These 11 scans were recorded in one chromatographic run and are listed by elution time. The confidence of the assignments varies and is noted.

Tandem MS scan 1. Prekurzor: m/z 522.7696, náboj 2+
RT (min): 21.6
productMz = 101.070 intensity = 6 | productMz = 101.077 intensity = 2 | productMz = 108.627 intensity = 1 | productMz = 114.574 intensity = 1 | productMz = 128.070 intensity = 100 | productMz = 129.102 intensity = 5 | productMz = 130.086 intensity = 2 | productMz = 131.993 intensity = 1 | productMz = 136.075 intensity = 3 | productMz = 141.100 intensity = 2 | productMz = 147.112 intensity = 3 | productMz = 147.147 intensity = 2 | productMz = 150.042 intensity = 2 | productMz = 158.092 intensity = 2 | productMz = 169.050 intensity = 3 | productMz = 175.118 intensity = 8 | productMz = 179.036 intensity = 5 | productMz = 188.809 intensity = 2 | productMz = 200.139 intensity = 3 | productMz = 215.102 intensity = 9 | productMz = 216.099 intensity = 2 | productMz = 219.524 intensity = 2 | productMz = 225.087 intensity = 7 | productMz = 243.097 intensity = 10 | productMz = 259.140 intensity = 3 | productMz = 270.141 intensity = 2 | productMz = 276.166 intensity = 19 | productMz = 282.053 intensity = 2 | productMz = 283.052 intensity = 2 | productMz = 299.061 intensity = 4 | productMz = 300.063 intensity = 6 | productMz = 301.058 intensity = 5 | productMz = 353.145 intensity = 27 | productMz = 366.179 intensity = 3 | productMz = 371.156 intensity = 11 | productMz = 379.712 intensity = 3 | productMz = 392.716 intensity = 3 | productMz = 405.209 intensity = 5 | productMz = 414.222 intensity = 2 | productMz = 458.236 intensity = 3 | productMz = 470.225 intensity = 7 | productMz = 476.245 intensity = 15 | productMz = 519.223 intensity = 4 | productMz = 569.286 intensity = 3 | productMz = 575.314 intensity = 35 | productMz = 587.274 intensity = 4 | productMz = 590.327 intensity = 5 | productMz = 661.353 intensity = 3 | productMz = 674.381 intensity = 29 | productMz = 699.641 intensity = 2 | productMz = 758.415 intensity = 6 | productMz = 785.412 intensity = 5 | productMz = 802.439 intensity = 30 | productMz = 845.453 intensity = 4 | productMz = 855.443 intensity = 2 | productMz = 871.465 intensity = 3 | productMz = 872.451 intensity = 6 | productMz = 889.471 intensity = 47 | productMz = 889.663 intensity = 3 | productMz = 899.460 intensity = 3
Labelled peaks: 802.439 = y8; 276.166 = y2; 476.245 = y4; 243.097 = b2; 215.102 = a2; 175.118 = y1; 225.087 = b2-H2O; 785.412 = y8-NH3; 392.716 = y8-H2O++; 569.286 = b6; 259.140 = y2-NH3; 458.236 = y4-H2O; 158.092 = y1-NH3
Suggested sequence: [Acetyl]-EAAAALEATR 0.90
Precursor mass error: -0.1 ppm | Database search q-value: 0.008 | Organism: Mus musculus

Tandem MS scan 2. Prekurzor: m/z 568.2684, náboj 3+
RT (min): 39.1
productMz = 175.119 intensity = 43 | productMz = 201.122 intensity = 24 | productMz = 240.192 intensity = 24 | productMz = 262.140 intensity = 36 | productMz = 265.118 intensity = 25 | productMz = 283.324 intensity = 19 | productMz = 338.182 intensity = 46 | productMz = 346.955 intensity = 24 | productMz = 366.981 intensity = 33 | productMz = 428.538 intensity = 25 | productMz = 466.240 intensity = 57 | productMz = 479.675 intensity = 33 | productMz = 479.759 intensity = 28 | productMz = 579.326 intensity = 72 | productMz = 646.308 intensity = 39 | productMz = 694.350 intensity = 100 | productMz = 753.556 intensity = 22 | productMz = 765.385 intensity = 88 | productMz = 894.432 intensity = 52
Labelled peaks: 694.350 = y5; 765.385 = y6; 579.326 = y4; 466.240 = y3; 894.432 = y7; 338.182 = y2; 175.119 = y1; 646.308 = b6; 265.118 = b5-H2O++
Suggested sequence: SKEDSVYEADLQYR 0.99
Precursor mass error: -0.7 ppm | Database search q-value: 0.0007 | Organism: Mus musculus

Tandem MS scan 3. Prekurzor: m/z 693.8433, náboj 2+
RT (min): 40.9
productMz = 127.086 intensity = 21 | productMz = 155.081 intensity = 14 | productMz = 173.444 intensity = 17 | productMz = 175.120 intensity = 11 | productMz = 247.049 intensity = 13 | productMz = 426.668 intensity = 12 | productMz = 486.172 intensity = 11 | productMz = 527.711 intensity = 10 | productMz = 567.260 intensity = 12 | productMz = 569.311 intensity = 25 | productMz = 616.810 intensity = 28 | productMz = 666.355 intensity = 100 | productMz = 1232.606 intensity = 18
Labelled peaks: 666.355 = y6; 616.810 = y11++; 569.311 = y5; 127.086 = a2; 1232.606 = y11; 155.081 = b2; 567.260 = internal PPAWD; 175.120 = y1
Suggested sequence: GPPPAWDPPPAER 0.90
Precursor mass error: -0.5 ppm | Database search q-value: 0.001 | Organism: Mus musculus

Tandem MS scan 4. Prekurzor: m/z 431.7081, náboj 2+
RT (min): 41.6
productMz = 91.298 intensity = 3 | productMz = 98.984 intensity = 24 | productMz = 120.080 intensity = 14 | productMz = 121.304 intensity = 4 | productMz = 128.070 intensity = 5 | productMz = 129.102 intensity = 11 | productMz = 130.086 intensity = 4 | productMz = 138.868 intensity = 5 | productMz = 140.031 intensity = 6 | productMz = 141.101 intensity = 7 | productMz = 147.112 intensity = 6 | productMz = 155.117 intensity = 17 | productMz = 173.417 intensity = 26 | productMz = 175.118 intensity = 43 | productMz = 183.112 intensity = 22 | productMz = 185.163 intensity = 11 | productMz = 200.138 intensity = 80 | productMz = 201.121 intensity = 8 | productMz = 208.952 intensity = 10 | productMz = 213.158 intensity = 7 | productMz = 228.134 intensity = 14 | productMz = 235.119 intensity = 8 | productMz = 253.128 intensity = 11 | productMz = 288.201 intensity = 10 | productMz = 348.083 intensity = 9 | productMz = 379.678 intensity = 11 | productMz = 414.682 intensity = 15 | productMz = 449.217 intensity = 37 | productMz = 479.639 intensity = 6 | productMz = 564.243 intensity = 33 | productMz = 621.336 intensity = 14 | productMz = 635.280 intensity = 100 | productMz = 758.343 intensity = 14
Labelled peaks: 635.280 = y5; 200.138 = a2; 175.118 = y1; 449.217 = y3; 564.243 = y4; 228.134 = b2; 288.201 = y2; 348.083 = internal ADC[+58.0055]
Suggested sequence: NLADC[+58.0055]LR 0.90
Organism: Mus musculus

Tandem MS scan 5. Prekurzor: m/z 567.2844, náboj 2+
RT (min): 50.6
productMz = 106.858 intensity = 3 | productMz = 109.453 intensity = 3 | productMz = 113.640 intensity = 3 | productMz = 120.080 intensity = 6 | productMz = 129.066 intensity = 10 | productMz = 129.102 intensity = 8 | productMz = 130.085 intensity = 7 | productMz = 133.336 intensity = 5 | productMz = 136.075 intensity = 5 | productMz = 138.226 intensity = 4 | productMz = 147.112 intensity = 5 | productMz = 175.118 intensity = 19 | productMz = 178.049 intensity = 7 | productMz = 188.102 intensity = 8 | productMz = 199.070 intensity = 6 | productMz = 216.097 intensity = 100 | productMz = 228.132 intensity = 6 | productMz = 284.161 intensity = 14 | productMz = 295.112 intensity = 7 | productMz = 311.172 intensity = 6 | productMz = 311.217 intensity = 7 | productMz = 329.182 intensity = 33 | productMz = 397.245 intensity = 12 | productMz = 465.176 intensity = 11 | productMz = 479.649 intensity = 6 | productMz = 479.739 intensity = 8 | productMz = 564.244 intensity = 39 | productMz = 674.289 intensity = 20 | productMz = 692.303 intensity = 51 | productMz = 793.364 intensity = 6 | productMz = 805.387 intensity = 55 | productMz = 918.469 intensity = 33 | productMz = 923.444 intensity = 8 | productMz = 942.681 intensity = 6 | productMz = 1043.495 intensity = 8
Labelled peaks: 216.097 = b2; 805.387 = y6; 692.303 = y5; 564.244 = y4; 918.469 = y7; 329.182 = b3; 674.289 = y5-H2O; 175.118 = y1; 465.176 = y3; 188.102 = a2; 228.132 = internal NL; 311.172 = b3-H2O; 199.070 = b2-NH3
Suggested sequence: TNLLQVC[+58.0055]ER 0.90
Organism: Mus musculus

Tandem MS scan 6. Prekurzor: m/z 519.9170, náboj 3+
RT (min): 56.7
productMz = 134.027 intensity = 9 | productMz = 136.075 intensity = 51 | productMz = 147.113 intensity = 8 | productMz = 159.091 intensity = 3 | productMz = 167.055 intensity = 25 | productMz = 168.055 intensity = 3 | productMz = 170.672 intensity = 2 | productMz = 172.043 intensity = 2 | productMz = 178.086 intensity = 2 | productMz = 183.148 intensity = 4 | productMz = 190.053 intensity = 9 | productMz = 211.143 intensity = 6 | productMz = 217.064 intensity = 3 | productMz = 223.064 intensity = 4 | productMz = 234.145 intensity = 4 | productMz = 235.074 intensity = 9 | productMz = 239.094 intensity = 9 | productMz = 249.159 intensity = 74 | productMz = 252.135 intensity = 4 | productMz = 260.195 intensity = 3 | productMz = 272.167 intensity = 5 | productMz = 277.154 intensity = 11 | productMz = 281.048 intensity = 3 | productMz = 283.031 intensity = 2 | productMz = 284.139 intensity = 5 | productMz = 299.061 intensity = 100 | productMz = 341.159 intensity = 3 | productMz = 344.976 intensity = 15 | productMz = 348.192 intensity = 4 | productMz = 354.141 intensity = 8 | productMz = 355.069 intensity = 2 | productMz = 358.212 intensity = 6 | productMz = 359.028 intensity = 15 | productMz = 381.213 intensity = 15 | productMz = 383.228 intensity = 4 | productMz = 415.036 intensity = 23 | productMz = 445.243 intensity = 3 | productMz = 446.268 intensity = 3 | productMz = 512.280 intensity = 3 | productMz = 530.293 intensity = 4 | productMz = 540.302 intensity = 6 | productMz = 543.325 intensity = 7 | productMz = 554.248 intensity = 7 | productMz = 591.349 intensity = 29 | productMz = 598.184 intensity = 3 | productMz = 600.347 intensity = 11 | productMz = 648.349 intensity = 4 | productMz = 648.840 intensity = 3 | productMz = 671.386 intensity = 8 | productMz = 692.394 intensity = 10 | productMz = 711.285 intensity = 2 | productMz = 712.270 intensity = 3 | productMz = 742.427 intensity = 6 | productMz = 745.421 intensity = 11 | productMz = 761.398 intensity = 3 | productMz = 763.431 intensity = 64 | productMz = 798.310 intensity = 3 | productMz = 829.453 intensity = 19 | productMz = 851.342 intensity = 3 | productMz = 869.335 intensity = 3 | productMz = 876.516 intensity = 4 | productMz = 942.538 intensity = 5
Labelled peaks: 829.453 = y8; 600.347 = y5; 134.027 = a1; 235.074 = a2; 147.113 = y1; 671.386 = y6; 543.325 = y4; 540.302 = y10++; 742.427 = y7; 272.167 = y4++; 942.538 = y9; 798.310 = b7-H2O; 159.091 = imm. W; 260.195 = y2; 598.184 = b5-H2O; 869.335 = b8-H2O; 711.285 = b6-H2O
Suggested sequence: C[+58.0055]TTDHISAAGPWLK 0.90
Organism: Mus musculus

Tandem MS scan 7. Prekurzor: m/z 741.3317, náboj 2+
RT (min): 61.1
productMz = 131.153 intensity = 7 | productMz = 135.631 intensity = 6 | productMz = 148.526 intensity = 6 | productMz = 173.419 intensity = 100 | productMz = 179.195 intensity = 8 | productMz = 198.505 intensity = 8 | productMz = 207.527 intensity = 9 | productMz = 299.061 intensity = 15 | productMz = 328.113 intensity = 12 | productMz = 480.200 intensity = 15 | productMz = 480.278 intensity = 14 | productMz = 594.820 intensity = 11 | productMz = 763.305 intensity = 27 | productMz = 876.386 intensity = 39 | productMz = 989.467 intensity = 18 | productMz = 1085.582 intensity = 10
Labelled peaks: 876.386 = y7; 763.305 = y6; 989.467 = y8; 328.113 = b3-H2O
Suggested sequence: ESEFLLNSC[+58.0055]PER 0.90
Organism: Mus musculus

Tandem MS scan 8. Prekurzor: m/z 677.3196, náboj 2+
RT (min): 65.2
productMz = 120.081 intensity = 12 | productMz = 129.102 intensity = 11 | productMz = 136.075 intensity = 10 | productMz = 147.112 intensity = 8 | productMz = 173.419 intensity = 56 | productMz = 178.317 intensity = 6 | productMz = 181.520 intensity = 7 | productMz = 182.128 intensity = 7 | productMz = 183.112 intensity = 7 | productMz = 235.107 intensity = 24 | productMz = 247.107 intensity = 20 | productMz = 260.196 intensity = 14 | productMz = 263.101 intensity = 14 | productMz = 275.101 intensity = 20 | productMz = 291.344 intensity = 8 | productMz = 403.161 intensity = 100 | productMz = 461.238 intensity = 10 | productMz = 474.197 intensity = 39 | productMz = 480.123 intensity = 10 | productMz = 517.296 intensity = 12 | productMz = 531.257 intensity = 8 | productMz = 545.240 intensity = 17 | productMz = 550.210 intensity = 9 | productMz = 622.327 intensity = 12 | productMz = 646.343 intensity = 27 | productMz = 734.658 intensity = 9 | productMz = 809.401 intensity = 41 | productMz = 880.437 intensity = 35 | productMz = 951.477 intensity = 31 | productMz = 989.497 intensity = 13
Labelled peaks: 403.161 = b3; 809.401 = y6; 474.197 = b4; 880.437 = y7; 951.477 = y8; 646.343 = y5; 235.107 = internal AY; 247.107 = a2; 275.101 = b2; 260.196 = y2; 517.296 = y4; 129.102 = y1-H2O; 136.075 = imm. Y; 550.210 = internal YEQE; 147.112 = y1
Suggested sequence: [Gln->pyro-Glu]-QYQAAYEQELK 0.99
Precursor mass error: -0.1 ppm | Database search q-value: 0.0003 | Organism: Mus musculus

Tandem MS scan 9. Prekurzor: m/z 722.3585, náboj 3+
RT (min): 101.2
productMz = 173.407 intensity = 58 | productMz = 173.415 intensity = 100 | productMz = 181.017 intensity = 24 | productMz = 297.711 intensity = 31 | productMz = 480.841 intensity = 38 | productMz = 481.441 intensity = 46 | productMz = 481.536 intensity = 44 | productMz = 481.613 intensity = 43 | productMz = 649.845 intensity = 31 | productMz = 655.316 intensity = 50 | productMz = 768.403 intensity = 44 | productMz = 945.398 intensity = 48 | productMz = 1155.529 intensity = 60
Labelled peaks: 1155.529 = y9; 655.316 = b5; 945.398 = y7; 768.403 = b6
Suggested sequence: [+42.0106]-SLHQFLLEPITC[+58.0055]HAWNR 0.90

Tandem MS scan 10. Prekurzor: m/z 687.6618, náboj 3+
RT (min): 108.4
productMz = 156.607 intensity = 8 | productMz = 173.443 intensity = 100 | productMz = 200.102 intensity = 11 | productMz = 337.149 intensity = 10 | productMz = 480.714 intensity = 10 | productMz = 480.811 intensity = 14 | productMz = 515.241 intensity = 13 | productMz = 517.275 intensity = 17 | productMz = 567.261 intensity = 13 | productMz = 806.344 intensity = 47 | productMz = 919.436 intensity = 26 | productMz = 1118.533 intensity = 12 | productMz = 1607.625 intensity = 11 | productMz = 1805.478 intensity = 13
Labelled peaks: 806.344 = y6; 919.436 = y7; 517.275 = y4; 515.241 = y8-H2O++; 1118.533 = y9
Suggested sequence: EIGPNDGFLAQLC[+58.0055]QLNDR 0.60

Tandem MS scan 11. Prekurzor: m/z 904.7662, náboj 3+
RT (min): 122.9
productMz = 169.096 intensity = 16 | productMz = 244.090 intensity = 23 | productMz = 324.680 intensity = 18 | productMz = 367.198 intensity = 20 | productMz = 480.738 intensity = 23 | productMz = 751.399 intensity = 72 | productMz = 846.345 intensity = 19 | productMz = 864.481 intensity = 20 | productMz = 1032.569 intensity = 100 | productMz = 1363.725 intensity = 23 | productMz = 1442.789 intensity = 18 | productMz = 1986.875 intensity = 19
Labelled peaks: 1032.569 = y10; 751.399 = y7; 1363.725 = y13; 244.090 = b2; 367.198 = y3; 864.481 = y8; 169.096 = internal PA
Suggested sequence: NEC[+58.0055]LEAGALFQDPSFPALPSSLGYK 0.90
Organism: Mus musculus

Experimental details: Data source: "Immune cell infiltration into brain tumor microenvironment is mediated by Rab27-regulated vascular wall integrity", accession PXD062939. The sample was taken from Mus musculus. Conditions of this sample: genotype: Rab27a/b double heterozygous; time: 3 months of age. The peptides come from proteins digested with trypsin. The instrument was Orbitrap Fusion.